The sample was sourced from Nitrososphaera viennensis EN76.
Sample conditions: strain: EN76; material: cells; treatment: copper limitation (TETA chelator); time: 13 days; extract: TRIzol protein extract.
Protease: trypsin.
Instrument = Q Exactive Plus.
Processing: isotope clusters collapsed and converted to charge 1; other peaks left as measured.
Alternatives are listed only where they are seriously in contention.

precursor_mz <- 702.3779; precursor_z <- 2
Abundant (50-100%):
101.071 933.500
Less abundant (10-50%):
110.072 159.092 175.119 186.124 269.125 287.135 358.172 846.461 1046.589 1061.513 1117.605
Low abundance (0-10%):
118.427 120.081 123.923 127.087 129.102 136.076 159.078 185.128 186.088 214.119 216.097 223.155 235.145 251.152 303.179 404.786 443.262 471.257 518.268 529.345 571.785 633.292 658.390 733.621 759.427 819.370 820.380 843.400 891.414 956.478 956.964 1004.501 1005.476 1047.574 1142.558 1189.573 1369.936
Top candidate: ASQALSSTELLQR (confident)
Mods: none | Monoisotopic mass: 1402.7416 Da | Bonds covered: 10 of 12 | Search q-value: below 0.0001 | Neutral mass: 1402.741 Da | Stretches of unproven order: A1-S2
Peak assignments: y1+ at 175.119 | y2+ at 303.179 | y4+ at 529.345 | y5+ at 658.390 | y6+ at 759.427 | y7+ at 846.461 | y8+ at 933.500 | y9+ at 1046.589 | y10+ at 1117.605 | b2+ at 159.078 | b3+ at 287.135 | b4+ at 358.172 | b5+ at 471.257 | b3-H2O+ at 269.125 | a5+ at 443.262 | internal AL at 185.128 | internal SQ at 216.097 | imm. Q at 101.071